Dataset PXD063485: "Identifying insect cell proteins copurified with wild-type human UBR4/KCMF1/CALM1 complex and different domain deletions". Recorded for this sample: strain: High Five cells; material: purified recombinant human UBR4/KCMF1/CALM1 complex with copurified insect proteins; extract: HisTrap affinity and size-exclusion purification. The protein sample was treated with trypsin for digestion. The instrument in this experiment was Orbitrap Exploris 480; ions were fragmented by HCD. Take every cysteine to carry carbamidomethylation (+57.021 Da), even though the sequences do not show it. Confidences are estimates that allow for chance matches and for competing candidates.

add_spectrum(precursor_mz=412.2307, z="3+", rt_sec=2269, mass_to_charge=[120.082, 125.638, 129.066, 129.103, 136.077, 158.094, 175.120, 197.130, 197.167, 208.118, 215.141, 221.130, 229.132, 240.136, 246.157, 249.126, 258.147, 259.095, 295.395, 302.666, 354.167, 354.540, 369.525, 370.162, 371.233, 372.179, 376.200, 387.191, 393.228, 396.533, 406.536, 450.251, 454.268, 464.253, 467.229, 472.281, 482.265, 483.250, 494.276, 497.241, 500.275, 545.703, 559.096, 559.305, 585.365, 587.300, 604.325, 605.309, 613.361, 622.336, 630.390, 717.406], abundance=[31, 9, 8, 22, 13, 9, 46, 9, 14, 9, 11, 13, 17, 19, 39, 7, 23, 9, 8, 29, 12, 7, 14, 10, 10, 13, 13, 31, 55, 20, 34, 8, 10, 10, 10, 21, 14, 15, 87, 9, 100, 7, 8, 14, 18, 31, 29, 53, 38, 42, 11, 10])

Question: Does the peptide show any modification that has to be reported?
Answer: Negative.

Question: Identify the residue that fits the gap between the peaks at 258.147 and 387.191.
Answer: It works out to 129.044, which fits glutamate (E) (residue mass 129.043).

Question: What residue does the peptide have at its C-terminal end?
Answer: Arginine, R.

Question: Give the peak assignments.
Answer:
175.120 y1
246.157 y2
393.228 y3
494.276 y4
622.336 y5
258.147 b2
387.191 b3
500.275 b4
613.361 b5
158.094 y1-NH3
229.132 y2-NH3
376.200 y3-NH3
604.325 y5-H2O
605.309 y5-NH3
302.666 y5-H2O^2+
717.406 y6-H2O
240.136 b2-H2O
370.162 b3-NH3
482.265 b4-H2O
483.250 b4-NH3
472.281 a4
585.365 a5
221.130 internal TF-CO
249.126 internal TF
259.095 internal EE
354.167 internal EEL-H2O
372.179 internal EEL
120.082 immonium F

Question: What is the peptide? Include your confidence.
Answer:
1. KEELLQTFAR - near certain, 99%